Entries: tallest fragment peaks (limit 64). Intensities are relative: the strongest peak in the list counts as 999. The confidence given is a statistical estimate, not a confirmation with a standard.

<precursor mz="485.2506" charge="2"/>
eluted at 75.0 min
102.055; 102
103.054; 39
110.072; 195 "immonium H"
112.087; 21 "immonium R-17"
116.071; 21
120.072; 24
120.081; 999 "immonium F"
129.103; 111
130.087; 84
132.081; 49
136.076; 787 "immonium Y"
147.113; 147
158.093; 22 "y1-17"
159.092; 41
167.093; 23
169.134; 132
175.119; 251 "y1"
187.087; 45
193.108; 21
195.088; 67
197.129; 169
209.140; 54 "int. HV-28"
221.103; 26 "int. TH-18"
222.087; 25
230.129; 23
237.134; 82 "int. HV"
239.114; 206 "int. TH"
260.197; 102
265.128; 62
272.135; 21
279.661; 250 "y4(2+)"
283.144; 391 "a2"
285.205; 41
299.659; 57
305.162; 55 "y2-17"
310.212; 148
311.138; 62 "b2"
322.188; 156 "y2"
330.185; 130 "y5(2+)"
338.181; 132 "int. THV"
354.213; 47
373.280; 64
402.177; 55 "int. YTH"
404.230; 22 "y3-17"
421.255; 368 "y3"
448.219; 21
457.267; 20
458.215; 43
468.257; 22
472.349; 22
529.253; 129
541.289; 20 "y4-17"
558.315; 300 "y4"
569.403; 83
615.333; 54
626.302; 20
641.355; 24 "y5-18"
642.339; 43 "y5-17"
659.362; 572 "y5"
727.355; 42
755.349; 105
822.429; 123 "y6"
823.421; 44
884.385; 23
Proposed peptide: FYTHVFR - very high
PTMs: none
Calculated monoisotopic mass: 968.4868 Da
Explained intensity: 70%
Bond coverage: 6 of 6
Neutral mass: 968.487 Da
Residues whose order the peaks leave open: none

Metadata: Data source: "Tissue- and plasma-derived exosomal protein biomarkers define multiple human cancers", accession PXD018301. The study covers Homo sapiens and Mus musculus. Sample details: material: exosomes from cell culture supernatant; extract: sequential ultracentrifugation, tryptic digest. Proteins were proteolysed with trypsin. Fragmentation method: HCD.